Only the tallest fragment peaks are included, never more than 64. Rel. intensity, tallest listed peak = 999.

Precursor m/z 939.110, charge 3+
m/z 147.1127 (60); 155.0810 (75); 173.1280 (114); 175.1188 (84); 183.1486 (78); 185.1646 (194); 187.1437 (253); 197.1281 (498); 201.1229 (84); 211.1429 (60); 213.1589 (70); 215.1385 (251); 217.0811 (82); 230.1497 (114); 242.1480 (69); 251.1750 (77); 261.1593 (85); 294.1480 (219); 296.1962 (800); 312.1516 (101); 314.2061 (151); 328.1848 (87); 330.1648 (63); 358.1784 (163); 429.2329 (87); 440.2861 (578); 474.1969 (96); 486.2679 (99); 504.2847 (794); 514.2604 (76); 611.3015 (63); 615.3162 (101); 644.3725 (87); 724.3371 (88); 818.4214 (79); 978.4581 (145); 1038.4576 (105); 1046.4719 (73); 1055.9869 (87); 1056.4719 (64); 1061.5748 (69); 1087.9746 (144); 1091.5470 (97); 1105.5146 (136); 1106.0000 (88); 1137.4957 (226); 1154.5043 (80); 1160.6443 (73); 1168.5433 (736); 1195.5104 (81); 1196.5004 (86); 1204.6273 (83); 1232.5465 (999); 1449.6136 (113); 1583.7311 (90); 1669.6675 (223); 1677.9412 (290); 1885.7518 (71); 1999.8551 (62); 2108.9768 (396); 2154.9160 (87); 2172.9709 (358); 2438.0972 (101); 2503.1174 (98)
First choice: LTVIDTPGFGDHINNENC[Carbamidomethyl]WQPIM[Oxidation]K [fairly high]
Bond coverage: 11 of 23; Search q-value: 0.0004; Observed mass: 2814.308 Da; Order not shown by the fragments: L1-T2, I4-D5, G8-I13, N14-N17, W19-Q20, P21-I22
Peak assignments: y(1) (147.1127), a(2) (187.1437), b(2)-18 (197.1281), b(2) (215.1385), y(2)-64 (230.1497), y(2) (294.1480), b(3)-18 (296.1962), b(3) (314.2061), VID internal (328.1848), IDT internal (330.1648), PIM[Oxidation] internal (358.1784), TVID internal (429.2329), y(4)-64 (440.2861), PGFGD internal (474.1969), y(4) (504.2847), y(5)-17 (615.3162), y(6) (818.4214), y(7) (978.4581), y(17)^2+ (1038.4576), y(19)-64^2+ (1105.5146), y(19)^2+ (1137.4957), y(11) (1449.6136), y(18) (2172.9709)

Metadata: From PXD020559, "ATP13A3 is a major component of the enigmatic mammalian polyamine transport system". Species of origin: Cricetulus griseus. Experimental condition: strain: CHO cells; material: cells; extract: membrane fraction. Peptides were generated by digestion with trypsin. The mass spectrometer used for acquisition was Q Exactive HF. Multiply charged fragments may be listed at their singly charged m/z, since the data were charge-deconvoluted.